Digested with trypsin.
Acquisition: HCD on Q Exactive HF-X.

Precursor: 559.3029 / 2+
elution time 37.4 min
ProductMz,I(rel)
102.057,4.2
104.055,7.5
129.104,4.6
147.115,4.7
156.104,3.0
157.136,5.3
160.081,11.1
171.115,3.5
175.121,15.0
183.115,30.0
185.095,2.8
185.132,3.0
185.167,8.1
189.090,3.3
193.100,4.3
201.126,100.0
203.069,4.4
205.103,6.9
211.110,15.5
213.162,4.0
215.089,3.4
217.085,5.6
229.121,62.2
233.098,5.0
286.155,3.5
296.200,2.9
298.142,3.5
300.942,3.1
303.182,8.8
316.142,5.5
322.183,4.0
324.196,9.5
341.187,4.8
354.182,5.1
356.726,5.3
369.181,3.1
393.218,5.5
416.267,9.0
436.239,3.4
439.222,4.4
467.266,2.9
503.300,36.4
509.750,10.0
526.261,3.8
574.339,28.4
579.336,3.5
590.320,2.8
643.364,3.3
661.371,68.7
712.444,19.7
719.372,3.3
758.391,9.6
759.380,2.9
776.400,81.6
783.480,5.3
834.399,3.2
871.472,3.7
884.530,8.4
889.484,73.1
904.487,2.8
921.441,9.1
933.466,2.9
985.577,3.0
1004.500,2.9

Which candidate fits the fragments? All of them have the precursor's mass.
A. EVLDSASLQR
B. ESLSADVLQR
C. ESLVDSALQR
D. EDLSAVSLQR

The answer is A, EVLDSASLQR. Matching the b and y ions to the spectrum gives 9 for A, 4 for B, 5 for C and 4 for D.

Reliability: 99%
Matched peaks: y1 (175.121) | y2 (303.182) | y3 (416.267) | y4 (503.300) | y5 (574.339) | y6 (661.371) | y7 (776.400) | y8 (889.484) | b2 (229.121) | y2-NH3 (286.155) | y6-H2O (643.364) | y6-H2O^2+ (322.183) | y7-H2O (758.391) | y7-NH3 (759.380) | y8-H2O (871.472) | y8-H2O^2+ (436.239) | b2-H2O (211.110) | b3-H2O (324.196) | b4-H2O (439.222) | b5-H2O (526.261) | a1 (102.057) | a2 (201.126) | internal-VL-CO (185.167) | internal-DS (203.069) | internal-VL (213.162)
Looks chimeric with: MTTAPQQLVK/2 at m/z 558.82, with y1 (147.115) | b2 (233.098) | y6 (712.444) | y7 (783.480) | y8 (884.530) | y9 (985.577)